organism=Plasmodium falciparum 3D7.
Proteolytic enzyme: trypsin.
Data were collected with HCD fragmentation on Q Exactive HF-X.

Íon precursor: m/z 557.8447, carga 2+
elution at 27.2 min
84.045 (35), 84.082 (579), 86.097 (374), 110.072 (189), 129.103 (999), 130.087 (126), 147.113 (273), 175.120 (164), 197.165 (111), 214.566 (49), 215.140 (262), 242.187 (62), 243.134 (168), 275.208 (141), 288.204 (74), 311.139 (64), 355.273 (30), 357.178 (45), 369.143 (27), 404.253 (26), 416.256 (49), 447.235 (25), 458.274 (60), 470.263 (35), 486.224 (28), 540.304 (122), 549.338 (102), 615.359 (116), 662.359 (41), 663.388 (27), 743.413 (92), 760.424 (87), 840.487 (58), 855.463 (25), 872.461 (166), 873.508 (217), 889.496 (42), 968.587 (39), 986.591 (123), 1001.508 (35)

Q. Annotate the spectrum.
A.
y1 +K	147.113
y2 +K	275.208
y3 +E	404.253
y6 +NEL	760.424
y7 +I	873.508
y8 +L	986.591
b2 +KL	242.187
b3 +I	355.273
b7	840.487
b8 +K	968.587
y1-H2O	129.103
y1-NH3	130.087
p-NH3++	549.338
int INE	357.178
int LINE	470.263
int NELE	486.224
Imm-E-H2O	84.045
Imm-K-NH3	84.082
Imm-L/I	86.097

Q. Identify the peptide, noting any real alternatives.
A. {"KLINELEKK": "secure, 99%"}

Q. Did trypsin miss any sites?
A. missed=2; after K1 and K8.

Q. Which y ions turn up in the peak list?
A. y1, y2, y3, y6, y7 and y8.

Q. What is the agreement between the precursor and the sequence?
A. Calculated m/z: 557.8452; error: -0.8 ppm.

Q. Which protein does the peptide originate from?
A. 40S ribosomal protein S7 (PF3D7_1302800, Q8IET7), residues 79 to 87.